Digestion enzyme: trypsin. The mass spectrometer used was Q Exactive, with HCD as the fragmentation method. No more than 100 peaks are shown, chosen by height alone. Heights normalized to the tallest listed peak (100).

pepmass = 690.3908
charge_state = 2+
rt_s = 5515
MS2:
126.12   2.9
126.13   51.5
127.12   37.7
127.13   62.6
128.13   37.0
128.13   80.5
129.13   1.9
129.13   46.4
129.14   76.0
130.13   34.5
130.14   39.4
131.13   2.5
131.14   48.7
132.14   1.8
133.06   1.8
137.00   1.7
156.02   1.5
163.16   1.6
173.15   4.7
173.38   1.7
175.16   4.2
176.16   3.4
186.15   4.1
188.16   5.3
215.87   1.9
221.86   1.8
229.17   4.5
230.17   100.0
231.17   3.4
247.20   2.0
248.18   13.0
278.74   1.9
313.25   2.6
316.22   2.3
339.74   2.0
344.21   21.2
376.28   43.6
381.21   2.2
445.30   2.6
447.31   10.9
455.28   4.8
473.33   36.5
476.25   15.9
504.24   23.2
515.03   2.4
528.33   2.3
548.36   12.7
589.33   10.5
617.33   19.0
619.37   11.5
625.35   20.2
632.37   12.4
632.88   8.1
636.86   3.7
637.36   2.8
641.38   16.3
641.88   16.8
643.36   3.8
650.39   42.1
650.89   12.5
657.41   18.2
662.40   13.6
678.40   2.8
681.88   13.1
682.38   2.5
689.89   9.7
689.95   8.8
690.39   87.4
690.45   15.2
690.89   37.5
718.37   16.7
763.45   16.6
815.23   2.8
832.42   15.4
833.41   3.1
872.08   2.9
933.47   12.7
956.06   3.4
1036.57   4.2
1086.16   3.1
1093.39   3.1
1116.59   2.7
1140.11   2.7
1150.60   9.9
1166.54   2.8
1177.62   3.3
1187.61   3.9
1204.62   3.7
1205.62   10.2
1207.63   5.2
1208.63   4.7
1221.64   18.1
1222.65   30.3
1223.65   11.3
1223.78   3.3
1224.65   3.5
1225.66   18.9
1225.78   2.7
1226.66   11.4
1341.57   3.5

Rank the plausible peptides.
#1 (tmt)-NC(cam)LTNTAK(tmt) (near certain)

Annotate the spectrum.
intact tag	230.17
precursor²⁺	690.39
reporter	128.13
reporter	129.14
reporter	127.13
reporter	126.13
reporter	131.14
reporter	129.13
y1	376.28
reporter	130.14
reporter	127.12
precursor²⁺ iso1	690.89
reporter	128.13
reporter	130.13
b2	504.24
b1	344.21
b3	617.33
b4	718.37
y5	763.45
a2	476.25
b5	832.42
y4	662.40
precursor-NH3²⁺	681.88
y3	548.36
b6	933.47
y2	447.31
a3	589.33
y7	1036.57
intact tag iso1	231.17
b5 iso1	833.41
reporter	126.12
reporter	131.13
precursor-NH3²⁺ iso1	682.38
a1	316.22
reporter	129.13
reporter iso1	132.14

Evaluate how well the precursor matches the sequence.
The calculated value is m/z 690.3895, and the resulting error is +1.9 ppm.

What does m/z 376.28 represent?
For m/z 376.28, the assignment is y1: the last residue (K), charge 1+.